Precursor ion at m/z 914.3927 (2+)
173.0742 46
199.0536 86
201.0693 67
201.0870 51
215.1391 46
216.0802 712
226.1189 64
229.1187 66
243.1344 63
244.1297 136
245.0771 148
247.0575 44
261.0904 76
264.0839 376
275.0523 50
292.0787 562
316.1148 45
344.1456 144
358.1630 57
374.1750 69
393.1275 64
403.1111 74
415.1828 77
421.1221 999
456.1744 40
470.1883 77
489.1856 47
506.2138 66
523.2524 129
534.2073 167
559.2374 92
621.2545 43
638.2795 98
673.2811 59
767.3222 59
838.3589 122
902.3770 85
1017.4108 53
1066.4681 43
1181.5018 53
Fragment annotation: 201.0870 is int. AE | 215.1391 is int. EL-CO | 229.1187 is int. ID | 243.1344 is int. EL | 244.1297 is int. DK | 245.0771 is int. DE | 261.0904 is int. ME | 264.0839 is a2 | 292.0787 is b2 | 316.1148 is int. AED | 344.1456 is int. DEV | 358.1630 is int. IDE | 374.1750 is int. MEL | 393.1275 is a3 | 403.1111 is b3-H2O | 415.1828 is int. DEVA | 421.1221 is b3 | 506.2138 is a4 | 523.2524 is y4 | 534.2073 is b4 | 621.2545 is y5-NH3 | 638.2795 is y5 | 767.3222 is y6 | 838.3589 is y7 | 1066.4681 is y9 | 1181.5018 is y10
Hits:
* C[Carbamidomethyl]MELIDEVAEDKDNF (prob. 0.99)
Chemical formula: C76H118N18O30S2 | Calculated monoisotopic mass: 1826.7703 Da | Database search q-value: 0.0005 | Protein match: Heat shock protein 90 (hsp-90, Q18688) | Observed mass: 1826.771 Da | Stretches of unproven order: C1-M2, E7-V8, K12-F15

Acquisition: Taxonomy: Caenorhabditis elegans. Sample details: strain: syp-4::ha(ie29); gfp::cosa-1(meIs8); genotype: HA-tagged SYP-4, GFP-tagged COSA-1; material: meiotic nuclei from germline; time: young adult (48 hours after L1); medium: peptone-enriched nematode growth medium with E. coli OP50; treatment: bait: anti-HA antibody (SYP-4::HA); extract: anti-HA immunoprecipitation, in-gel digestion. Protein cleavage by chymotrypsin.